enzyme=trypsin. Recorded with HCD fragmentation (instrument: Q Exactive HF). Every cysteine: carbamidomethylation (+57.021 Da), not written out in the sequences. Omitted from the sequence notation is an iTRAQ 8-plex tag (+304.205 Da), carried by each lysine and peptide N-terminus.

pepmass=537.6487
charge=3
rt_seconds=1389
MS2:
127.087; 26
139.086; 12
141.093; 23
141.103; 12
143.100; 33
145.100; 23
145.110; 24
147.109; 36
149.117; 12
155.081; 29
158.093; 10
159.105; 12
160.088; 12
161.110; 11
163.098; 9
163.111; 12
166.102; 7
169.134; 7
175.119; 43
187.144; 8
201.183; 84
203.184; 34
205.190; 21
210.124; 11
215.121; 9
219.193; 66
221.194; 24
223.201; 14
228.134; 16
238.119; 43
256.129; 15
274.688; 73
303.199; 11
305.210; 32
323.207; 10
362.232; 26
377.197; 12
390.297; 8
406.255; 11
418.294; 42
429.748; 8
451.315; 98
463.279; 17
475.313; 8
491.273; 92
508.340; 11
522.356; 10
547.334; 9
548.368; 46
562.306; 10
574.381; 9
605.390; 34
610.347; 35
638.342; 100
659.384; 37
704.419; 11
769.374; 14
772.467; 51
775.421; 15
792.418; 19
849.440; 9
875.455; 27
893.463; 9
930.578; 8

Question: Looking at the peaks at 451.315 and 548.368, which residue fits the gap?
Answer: The interval measures 97.053 and matches proline (P), residue mass 97.053.

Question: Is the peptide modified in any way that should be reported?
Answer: No, none to report.

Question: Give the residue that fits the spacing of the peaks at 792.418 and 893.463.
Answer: The peaks are 101.045 apart, matching threonine (T) with residue mass 101.048.

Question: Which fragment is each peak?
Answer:
ion	m/z
y_1 +K	451.315
y_2 +P	548.368
y_2++	274.688
y_3 +G	605.390
y_3++	303.199
b_1 +G	362.232
b_2 +E	491.273
b_3 +F	638.342
b_5 +PG	792.418
b_6 +T	893.463
b_6-H2O	875.455
a_2	463.279
a_3	610.347
internal-PGT-H2O	238.119
internal-PGT	256.129
intact tag	305.210

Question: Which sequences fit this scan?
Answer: GEFPGTLGPK
Certainty: very high, 99%

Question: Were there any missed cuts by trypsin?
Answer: No site was missed.

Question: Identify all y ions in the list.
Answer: y1, y2 and y3.

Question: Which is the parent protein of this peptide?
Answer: Phycobiliprotein ApcE (apcE, B0JW16), residues 510 to 519.

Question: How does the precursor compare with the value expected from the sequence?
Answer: Theory gives m/z 537.6502; the error is then -2.9 ppm.